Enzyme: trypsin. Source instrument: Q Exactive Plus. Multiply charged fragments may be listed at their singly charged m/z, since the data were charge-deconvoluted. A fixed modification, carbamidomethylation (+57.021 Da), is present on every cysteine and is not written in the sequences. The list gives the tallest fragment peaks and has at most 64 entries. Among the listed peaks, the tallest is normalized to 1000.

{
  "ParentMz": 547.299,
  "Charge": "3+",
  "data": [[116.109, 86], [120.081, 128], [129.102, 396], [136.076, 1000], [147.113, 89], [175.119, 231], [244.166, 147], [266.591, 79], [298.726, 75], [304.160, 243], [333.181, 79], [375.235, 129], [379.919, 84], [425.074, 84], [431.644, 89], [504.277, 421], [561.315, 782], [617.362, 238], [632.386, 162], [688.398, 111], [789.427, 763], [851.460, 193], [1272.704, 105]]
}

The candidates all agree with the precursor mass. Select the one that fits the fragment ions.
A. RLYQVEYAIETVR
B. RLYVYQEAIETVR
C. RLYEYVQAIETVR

Pick A, RLYQVEYAIETVR. A count of matched b and y ions gives 8 for A, 5 for B and 5 for C.

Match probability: 99%
Annotation: {"136.076": "immonium Y", "175.119": "y1", "375.235": "y3", "504.277": "y4", "561.315": "b4", "617.362": "y5", "688.398": "y6", "789.427": "b6", "851.460": "y7"}